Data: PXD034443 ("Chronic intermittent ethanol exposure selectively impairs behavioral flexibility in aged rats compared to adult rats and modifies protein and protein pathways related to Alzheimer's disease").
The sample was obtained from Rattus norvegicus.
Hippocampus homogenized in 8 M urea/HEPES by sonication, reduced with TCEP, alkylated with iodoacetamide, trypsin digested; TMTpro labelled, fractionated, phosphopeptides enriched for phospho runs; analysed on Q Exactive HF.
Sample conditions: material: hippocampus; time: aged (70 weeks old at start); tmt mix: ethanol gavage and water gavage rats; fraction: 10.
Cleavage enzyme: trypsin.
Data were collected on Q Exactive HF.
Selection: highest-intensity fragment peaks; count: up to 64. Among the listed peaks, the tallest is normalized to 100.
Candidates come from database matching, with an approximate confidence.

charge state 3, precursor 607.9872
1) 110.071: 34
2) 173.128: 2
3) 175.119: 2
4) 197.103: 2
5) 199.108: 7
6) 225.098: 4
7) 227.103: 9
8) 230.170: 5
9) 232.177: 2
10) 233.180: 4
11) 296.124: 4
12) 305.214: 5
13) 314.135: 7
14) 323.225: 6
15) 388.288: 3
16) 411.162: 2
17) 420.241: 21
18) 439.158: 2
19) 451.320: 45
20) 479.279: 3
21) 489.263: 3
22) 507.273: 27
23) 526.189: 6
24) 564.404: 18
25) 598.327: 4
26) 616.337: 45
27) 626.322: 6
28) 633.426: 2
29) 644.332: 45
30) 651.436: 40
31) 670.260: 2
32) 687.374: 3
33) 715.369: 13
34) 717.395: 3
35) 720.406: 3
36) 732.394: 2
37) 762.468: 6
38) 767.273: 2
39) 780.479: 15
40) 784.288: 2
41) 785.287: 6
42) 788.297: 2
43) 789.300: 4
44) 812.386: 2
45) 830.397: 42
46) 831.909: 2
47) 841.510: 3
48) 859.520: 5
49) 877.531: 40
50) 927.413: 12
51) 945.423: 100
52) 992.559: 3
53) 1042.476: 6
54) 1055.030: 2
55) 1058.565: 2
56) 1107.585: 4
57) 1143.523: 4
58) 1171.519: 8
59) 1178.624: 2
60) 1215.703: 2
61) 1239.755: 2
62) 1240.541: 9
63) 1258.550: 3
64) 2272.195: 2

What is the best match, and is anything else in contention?
(tmtpro)-DSHADDPESIK(tmtpro)
Estimated confidence: near certain, 99%

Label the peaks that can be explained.
110.071 -> imm. H, 197.103 -> internal SH-CO, 199.108 -> internal PE-CO, 225.098 -> internal SH, 227.103 -> internal PE, 296.124 -> internal PES-H2O, 305.214 -> intact tag, 314.135 -> internal PES, 411.162 -> internal SHAD, 420.241 -> b1, 439.158 -> internal HADD, 451.320 -> y1, 479.279 -> a2, 489.263 -> b2-H2O, 507.273 -> b2, 564.404 -> y2, 616.337 -> a3, 626.322 -> b3-H2O, 633.426 -> y3-H2O, 644.332 -> b3, 651.436 -> y3, 687.374 -> a4, 715.369 -> b4, 762.468 -> y4-H2O, 780.479 -> y4, 812.386 -> b5-H2O, 830.397 -> b5, 859.520 -> y5-H2O, 877.531 -> y5, 927.413 -> b6-H2O, 945.423 -> b6, 992.559 -> y6, 1042.476 -> b7, 1107.585 -> y7, 1143.523 -> a8, 1171.519 -> b8, 1178.624 -> y8, 1240.541 -> b9-H2O, 1258.550 -> b9

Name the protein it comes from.
Eukaryotic translation initiation factor 4 gamma, 3 (Eif4g3, A0A8I6A378), residues 925 to 935; it is shared, with other genes numbering 1.

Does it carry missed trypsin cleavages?
Count: 0.

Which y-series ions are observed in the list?
y1, y2, y3, y4, y5, y6, y7 and y8.

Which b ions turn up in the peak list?
b1, b2, b3, b4, b5, b6, b7, b8 and b9.